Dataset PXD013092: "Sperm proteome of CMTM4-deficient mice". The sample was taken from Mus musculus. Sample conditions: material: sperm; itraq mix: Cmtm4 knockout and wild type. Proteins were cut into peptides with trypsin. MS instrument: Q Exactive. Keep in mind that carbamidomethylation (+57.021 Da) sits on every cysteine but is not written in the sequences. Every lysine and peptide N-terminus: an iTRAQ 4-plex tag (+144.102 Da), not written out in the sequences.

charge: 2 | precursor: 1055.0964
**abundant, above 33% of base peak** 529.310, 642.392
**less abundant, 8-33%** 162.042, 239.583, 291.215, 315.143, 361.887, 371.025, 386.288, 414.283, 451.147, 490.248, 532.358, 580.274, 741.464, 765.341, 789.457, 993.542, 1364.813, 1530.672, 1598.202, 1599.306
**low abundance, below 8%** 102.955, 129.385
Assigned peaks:
- y1 +K, 291.22
- y3 +LQ, 532.36
- y5 +QE, 789.46
- b3 +VGI, 414.28
- b4 +D, 529.31
- b5 +L, 642.39
- b6 +V, 741.46
- b8 +HD, 993.54
- a3, 386.29
Rank 1: VGIDLVHDVVEQELQK, almost certain, 99%
Share of listed intensity explained: 61%
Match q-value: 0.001
Protein match: Tektin-1 (Tekt1, Q9DAJ2)
Protein positions: 123-138
Taxon: Mus musculus
Stretches of unproven order: V1-I3, H7-D8, V9-E11, Q12-E13, L14-Q15